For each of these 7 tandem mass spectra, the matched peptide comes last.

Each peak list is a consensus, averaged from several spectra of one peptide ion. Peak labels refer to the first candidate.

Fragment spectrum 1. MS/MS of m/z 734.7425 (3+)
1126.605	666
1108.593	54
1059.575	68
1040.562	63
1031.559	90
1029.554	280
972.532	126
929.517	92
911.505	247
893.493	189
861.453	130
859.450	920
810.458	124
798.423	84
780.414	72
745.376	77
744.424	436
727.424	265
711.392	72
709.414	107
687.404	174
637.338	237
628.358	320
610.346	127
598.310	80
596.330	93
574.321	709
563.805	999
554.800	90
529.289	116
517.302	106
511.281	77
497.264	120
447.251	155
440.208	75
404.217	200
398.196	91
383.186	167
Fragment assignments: int PGLN[+0.9840] at 383.186, y4 at 404.217, int PGLN[+0.9840]G at 440.208, b6-H2O at 511.281, y5 at 517.302, b6 at 529.289, y12-H2O++ at 554.800, y12++ at 563.805, y6 at 574.321, b7-H2O at 610.346, b7 at 628.358, y13++ at 637.338, y7 at 687.404, b8-H2O at 709.414, b8 at 727.424, y8 at 744.424, b9-H2O at 810.458, y9 at 859.450, b10-H2O at 911.505, b10 at 929.517, y10 at 972.532, y11 at 1029.554, y12-H2O at 1108.593, y12 at 1126.605
Top candidate: ISLGSAVVTTFPGLN[+0.9840]GLGISAAR - 0.99
Backbone bonds with an ion: 13 of 22

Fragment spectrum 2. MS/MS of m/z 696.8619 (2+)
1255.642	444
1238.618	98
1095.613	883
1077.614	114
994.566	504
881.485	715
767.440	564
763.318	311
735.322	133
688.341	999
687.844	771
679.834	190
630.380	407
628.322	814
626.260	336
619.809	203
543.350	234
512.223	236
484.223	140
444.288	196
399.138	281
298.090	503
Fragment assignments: b2 at 298.090, b3 at 399.138, y4 at 444.288, a4 at 484.223, b4 at 512.223, y5 at 543.350, y11-NH3++ at 619.809, b5 at 626.260, y11++ at 628.322, y6 at 630.380, p-H2O++ at 687.844, p-NH3++ at 688.341, a6 at 735.322, b6 at 763.318, y7 at 767.440, y8 at 881.485, y9 at 994.566, y10-H2O at 1077.614, y10 at 1095.613, y11-NH3 at 1238.618, y11 at 1255.642
Top candidate: HC[+57.0215]TINHSVVGLR - 0.99
Backbone bonds with an ion: 8 of 11

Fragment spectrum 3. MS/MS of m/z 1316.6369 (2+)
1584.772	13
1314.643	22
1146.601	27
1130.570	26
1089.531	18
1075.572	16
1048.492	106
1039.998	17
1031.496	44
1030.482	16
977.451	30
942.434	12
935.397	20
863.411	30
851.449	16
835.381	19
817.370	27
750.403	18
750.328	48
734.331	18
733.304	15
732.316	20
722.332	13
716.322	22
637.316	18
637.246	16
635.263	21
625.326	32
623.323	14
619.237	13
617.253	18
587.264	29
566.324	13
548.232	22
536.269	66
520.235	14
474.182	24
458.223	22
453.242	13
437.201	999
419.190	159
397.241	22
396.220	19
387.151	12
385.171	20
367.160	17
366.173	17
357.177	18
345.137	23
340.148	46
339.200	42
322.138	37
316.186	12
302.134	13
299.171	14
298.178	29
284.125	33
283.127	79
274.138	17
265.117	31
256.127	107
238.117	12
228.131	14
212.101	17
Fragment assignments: int LN at 228.131, int PGT-H2O at 238.117, int PGT at 256.127, y2-H2O at 265.117, y2 at 283.127, int PGE at 284.125, int TVP at 298.178, int LNA at 299.171, int TLT at 316.186, y3-H2O at 322.138, y3 at 340.148, int SQE at 345.137, int PGET at 385.171, int QEE at 387.151, int LNAP at 396.220, y4-H2O at 419.190, y4 at 437.201, b4 at 458.223, int SQEE at 474.182, int EYLN at 520.235, y5 at 536.269, int PGETY at 548.232, b5 at 587.264, int PGETYS at 635.263, y6 at 637.316, a6 at 722.332, b6-H2O at 732.316, b6-NH3 at 733.304, b6 at 750.328, y7 at 750.403, y8 at 851.449, b7 at 863.411, b8 at 977.451, b9-H2O at 1030.482, b9 at 1048.492, y15 at 1584.772
Top candidate: ISQEEYLNAPGETYSVTLTVPGTY - 0.99
Backbone bonds with an ion: 13 of 23

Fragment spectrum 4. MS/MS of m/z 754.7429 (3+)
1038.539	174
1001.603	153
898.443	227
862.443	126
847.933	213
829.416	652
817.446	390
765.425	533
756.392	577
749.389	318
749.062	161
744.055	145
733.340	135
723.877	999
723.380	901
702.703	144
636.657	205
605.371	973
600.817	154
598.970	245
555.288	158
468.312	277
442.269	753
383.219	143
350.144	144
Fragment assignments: int HPD at 350.144, y7++ at 383.219, y4 at 442.269, b5 at 468.312, y10++ at 555.288, b6 at 605.371, y20+++ at 702.703, y14++ at 723.380, y14++ M+1 at 723.877, p-NH3+++ at 749.062, b15++ at 749.389, y7 at 765.425, b8 at 817.446, y16++ at 829.416, y9 at 1038.539
Top candidate: GVVVLHPDPPAAASWSHVPLGR - 0.90
Backbone bonds with an ion: 8 of 21

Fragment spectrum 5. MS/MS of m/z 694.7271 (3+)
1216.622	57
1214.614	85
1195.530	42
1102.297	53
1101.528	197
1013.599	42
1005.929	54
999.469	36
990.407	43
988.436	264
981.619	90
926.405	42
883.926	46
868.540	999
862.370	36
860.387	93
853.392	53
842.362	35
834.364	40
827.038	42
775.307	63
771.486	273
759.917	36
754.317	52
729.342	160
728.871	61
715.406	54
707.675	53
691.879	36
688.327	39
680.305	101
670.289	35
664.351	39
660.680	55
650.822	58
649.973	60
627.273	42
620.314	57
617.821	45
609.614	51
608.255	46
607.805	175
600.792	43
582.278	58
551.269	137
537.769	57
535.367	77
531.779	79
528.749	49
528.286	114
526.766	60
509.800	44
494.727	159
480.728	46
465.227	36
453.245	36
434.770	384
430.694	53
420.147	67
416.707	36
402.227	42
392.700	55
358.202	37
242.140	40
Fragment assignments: b7++ at 430.694, y8++ at 434.770, b4 at 453.245, b8++ at 494.727, b9++ at 551.269, b5 at 582.278, b10++ at 607.805, b6 at 729.342, y7 at 771.486, b7-H2O at 842.362, b7 at 860.387, y8 at 868.540, y9 at 981.619, b8 at 988.436, b9 at 1101.528, b10 at 1214.614
Top candidate: ITHTEFMQLLPPLLLSTK - 0.90
Backbone bonds with an ion: 8 of 17

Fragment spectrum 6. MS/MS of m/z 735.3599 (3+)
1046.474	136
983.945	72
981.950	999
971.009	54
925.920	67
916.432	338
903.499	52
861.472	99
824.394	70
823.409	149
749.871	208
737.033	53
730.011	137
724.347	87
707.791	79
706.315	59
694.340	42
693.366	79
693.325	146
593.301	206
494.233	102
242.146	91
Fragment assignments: b2 at 242.146, y13++ at 693.325, b6 at 706.315, y14++ at 749.871, y15++ at 823.409, y17++ at 916.432, y18++ at 981.950
Top candidate: IQMDAFLEDGSHEASVSVIR - 0.90
Backbone bonds with an ion: 5 of 19

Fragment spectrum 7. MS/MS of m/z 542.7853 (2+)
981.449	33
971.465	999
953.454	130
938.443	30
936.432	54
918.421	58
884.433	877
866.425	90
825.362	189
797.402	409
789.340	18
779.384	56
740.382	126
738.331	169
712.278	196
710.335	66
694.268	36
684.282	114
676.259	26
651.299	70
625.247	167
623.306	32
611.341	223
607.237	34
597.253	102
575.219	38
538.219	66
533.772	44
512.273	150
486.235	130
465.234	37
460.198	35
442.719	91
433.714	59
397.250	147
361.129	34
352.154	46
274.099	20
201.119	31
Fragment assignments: b2 at 201.119, int SGE at 274.099, int VDH at 352.154, int SSGE at 361.129, y3 at 397.250, y8-H2O++ at 433.714, y8++ at 442.719, int VDHI at 465.234, y9++ at 486.235, y4 at 512.273, p-H2O++ at 533.772, y5 at 611.341, y6 at 740.382, y7 at 797.402, b8 at 825.362, y8-H2O at 866.425, y8 at 884.433, b9 at 938.443, y9-H2O at 953.454, y9 at 971.465
Top candidate: ISSGEVDHIK - 0.99
Backbone bonds with an ion: 9 of 9

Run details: Organism of origin: Zea mays. Which fragmentation method? CID.